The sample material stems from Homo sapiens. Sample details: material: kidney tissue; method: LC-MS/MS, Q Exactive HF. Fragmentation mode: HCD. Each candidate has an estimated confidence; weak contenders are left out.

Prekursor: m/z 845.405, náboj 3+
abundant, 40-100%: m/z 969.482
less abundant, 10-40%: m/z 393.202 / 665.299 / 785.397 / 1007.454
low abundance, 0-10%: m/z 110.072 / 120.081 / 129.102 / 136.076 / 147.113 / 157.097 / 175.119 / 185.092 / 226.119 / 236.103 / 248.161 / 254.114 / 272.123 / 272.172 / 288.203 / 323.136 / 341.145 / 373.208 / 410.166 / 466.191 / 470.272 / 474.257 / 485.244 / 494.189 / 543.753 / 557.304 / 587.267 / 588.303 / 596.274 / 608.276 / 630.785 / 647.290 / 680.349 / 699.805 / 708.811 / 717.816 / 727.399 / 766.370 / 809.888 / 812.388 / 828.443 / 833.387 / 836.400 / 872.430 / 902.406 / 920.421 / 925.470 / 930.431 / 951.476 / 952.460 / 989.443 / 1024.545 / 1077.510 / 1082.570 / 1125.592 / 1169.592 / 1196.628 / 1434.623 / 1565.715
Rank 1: GPASGHGTPASSPSSSSLPSPMSPTPR - confident, 99%
Calculated mass: 2533.1867 Da | Backbone bonds with an ion: 15 of 26 | Taxon: Homo sapiens | Order not fixed by the main ion series: G1-A3, S4-T8, P9-A10, P13-S14, P21-M22, P24-T25
Fragment annotation: {"imm H": 110.07, "int SP-CO": 157.10, "y1": 175.12, "int SP": 185.09, "b3": 226.12, "int SSP-H2O": 254.11, "int SSP": 272.12, "y2": 272.17, "y7^2+": 393.20, "y4": 470.27, "y9^2+": 485.24, "b13-H2O^2+": 543.75, "y5": 557.30, "b14-H2O^2+": 587.27, "b14^2+": 596.27, "b15-H2O^2+": 630.79, "b8-H2O": 647.29, "b8": 665.30, "b17-H2O^2+": 717.82, "y7": 785.40, "b10": 833.39, "y8": 872.43, "b11-H2O": 902.41, "b11": 920.42, "y9-H2O": 951.48, "y9-NH3": 952.46, "y9": 969.48, "b22^2+": 989.44, "b12": 1007.45, "y10": 1082.57, "y11": 1169.59, "b17-H2O": 1434.62, "b18": 1565.72}